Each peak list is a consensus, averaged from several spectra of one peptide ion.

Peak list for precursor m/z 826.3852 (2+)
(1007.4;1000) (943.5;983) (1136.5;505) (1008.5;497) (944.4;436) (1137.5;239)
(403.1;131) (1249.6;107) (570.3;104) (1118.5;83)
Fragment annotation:
1007.4  y9
1136.5  y10
1249.6  y11
403.1  b4
1118.5  y10-H2O
1008.5  y9 iso1
1137.5  y10 iso1
Suggested sequence: EDGTIEPFEM[Oxidation]IGAAR - weak, 60% / something unlisted - weak, 40%

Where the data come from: Sample organism: Zea mays. Fragment ions were generated by HCD. Low-resolution MS/MS; allow 0.5 m/z on fragment masses.